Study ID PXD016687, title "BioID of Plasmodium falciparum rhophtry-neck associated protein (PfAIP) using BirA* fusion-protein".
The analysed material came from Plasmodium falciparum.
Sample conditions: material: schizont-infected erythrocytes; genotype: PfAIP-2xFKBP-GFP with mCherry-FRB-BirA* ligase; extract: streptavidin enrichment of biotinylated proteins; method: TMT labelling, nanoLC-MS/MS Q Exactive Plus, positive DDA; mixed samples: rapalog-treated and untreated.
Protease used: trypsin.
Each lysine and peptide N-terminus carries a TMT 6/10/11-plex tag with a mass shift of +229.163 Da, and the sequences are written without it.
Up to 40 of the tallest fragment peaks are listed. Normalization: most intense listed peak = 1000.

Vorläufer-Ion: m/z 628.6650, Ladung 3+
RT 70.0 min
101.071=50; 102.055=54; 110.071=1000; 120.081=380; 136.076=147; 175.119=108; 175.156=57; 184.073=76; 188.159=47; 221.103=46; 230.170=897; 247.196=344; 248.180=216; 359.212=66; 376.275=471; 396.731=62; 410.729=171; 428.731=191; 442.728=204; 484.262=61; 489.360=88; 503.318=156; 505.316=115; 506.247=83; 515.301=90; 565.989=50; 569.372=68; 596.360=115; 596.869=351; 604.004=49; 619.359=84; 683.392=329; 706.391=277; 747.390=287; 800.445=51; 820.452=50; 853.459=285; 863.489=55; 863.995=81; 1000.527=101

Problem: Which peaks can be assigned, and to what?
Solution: y1 +K 376.28, y2 +E 505.32, y3 +N 619.36, y4 +S 706.39, y5 +F 853.46, y6 +F 1000.53, b1 +E 359.21, b2 +M[Oxidation] 506.25, b4 +LQ 747.39, b5²⁺ +H 442.73, b4-CH4SO 683.39, b5-CH4SO 820.45, Q immonium 101.07, E immonium 102.06, H immonium 110.07, F immonium 120.08, whole tag 230.17

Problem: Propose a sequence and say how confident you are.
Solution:
  EM[Oxidation]LQHFFSNEK, confident

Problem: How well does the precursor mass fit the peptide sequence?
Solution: With a calculated m/z of 628.6624, the error comes to +4.2 ppm.

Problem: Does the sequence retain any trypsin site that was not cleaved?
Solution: None present.

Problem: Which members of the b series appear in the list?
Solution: b1, b2, b4 and b5.

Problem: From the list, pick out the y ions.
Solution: y1, y2, y3, y4, y5 and y6.